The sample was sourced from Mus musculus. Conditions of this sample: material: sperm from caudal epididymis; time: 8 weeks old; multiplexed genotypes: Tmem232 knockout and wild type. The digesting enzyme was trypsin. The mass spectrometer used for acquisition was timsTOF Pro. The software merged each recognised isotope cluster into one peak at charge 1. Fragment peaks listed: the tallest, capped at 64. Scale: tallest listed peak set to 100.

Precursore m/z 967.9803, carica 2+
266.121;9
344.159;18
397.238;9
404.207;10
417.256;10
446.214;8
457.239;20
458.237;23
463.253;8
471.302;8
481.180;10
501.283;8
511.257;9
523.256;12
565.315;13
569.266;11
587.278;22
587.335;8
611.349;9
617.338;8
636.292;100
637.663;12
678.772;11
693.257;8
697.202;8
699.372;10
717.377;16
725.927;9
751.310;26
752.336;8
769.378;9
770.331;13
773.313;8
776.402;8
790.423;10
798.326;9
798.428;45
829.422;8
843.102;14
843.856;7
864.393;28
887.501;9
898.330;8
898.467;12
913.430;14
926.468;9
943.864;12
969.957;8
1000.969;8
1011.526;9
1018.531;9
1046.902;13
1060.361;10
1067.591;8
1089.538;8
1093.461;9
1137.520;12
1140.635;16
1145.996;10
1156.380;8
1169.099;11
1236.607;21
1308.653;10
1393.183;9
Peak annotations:
- 636.292: y5
- 798.428: b7
- 864.393: y7
- 751.310: y6
- 1236.607: y10
- 457.239: b4
- 344.159: b3
- 1137.520: y9
- 569.266: y9++
- 699.372: b6
Candidates, best first:
* SQQLEIVC(cam)LIDPGC(cam)FR, 0.85
* none of these, 0.15
Calculated mass: 1933.9390 Da
Error: +3.6 ppm
Cleavages seen: 7 of 15
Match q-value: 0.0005
Protein match: Ribosome maturation protein SBDS (Sbds, P70122)
Protein positions: 203-218
Species: Mus musculus
Termini: one end was not made by the enzyme
Stretches of unproven order: S1-Q3, E5-I6, C8-L9, P12-R16